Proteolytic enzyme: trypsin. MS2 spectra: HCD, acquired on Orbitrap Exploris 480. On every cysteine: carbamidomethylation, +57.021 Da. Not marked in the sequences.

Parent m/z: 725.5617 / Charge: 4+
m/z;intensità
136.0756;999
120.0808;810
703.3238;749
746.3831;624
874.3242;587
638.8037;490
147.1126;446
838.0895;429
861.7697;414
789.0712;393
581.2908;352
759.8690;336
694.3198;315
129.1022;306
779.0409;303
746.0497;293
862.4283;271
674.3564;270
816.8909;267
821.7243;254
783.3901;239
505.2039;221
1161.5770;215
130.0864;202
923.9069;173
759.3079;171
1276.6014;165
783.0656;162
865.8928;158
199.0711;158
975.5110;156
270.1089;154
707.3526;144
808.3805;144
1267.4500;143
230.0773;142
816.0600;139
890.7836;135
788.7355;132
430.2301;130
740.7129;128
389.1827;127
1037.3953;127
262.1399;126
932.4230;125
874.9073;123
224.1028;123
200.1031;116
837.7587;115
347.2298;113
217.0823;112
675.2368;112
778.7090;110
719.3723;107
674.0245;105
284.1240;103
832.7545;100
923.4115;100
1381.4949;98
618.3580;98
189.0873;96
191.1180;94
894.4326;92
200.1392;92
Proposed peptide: AQSHGYDDYDDNLEDGEIDERDSLK
Reliability: 99%
Runners-up: nothing close
Modifications: none
Elemental formula: C119H175N33O52
Theoretical neutral mass: 2898.2064 Da
Precursor error: +3.9 ppm
Matched intensity: 47%
Bond coverage: 13 of 24
Order not fixed by the main ion series: A1-Q2, S3-D7, D8-Y9, G16-E17, D19-E20, R21-D22, S23-L24
Fragment assignments: 147.11 y_1, 347.23 y_3, 618.36 y_5, 862.43 y_7, 975.51 y_8, 1161.58 y_10, 581.29 y_10 2+, 1276.60 y_11, 638.80 y_11 2+, 703.32 y_12 2+, 759.87 y_13 2+, 816.89 y_14 2+, 200.10 b_2, 759.31 b_7, 1037.40 b_9, 1267.45 b_11, 1381.49 b_12, 129.10 y_1-H2O, 130.09 y_1-NH3, 694.32 y_12-H2O 2+, 808.38 y_14-NH3 2+, 865.89 y_15-NH3 2+, 923.41 y_16-NH3 2+, 270.11 b_3-NH3, 230.08 int DN, 136.08 Imm-Y, 923.91 y_16-NH3 2+ isotope